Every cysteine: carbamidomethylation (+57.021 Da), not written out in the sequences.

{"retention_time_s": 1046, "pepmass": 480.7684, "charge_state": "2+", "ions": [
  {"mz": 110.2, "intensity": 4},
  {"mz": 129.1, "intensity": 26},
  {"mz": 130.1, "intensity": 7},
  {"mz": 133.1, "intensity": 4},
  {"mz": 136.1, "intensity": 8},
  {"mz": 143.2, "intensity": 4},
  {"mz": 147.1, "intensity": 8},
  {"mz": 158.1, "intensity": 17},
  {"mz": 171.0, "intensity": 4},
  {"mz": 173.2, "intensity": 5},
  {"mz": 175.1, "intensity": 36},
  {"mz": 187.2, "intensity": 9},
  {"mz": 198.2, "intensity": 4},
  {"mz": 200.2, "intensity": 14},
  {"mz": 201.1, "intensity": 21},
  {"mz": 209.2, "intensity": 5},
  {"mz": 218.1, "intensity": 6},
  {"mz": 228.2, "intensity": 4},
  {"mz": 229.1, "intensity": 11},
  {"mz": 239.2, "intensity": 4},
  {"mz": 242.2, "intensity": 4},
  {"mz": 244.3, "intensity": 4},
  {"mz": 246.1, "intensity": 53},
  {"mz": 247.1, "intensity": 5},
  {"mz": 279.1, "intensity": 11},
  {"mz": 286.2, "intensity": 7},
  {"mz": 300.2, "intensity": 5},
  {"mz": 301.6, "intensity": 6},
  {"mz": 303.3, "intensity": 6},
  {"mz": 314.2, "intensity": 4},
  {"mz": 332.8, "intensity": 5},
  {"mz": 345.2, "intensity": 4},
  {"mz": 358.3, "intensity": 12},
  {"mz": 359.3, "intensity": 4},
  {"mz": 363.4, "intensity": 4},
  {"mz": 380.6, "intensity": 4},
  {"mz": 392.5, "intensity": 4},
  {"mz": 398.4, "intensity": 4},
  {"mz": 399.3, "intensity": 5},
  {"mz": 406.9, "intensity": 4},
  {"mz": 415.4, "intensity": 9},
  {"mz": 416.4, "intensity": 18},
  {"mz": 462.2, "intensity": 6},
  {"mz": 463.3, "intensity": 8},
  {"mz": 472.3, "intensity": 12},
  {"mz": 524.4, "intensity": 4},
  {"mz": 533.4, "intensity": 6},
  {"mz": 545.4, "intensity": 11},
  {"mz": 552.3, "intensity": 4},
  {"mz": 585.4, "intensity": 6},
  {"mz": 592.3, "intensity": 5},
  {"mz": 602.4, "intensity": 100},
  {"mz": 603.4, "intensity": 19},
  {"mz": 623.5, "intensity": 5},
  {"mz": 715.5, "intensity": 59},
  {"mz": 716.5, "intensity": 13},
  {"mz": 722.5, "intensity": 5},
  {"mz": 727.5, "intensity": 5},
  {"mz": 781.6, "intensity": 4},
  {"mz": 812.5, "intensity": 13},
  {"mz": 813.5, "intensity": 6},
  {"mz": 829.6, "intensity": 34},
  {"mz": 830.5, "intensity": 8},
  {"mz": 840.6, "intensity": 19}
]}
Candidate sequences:
1) MNIGEIKR (99%)
Formula: C40H73N13O12S
Theoretical neutral mass: 959.5222 Da
Mass error: +0.0 ppm
Intensity explained: 59%
Bonds covered: 7 of 7
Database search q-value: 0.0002
Neutral mass: 959.522 Da
Stretches of unproven order: none
Peak labels: 175.1 (y1), 303.3 (y2), 416.4 (y3), 545.4 (y4), 602.4 (y5), 715.5 (y6), 358.3 (y6 2+), 829.6 (y7), 415.4 (y7 2+), 246.1 (b2), 158.1 (y1-NH3), 585.4 (y5-NH3), 812.5 (y7-NH3), 228.2 (b2-H2O), 229.1 (b2-NH3), 603.4 (y5 isotope), 716.5 (y6 isotope), 813.5 (y7-NH3 isotope), 830.5 (y7 isotope)

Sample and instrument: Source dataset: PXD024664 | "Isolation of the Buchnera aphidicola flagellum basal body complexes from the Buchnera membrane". Organism of origin: Buchnera aphidicola str. APS (Acyrthosiphon pisum). Recorded for this sample: strain: APS (symbiont of Acyrthosiphon pisum); material: Buchnera cells isolated from pea aphids; host: Acyrthosiphon pisum line LSR1, 4th instar. The digesting enzyme was trypsin. Recorded on Orbitrap Fusion. Low-resolution MS/MS; allow 0.5 m/z on fragment masses.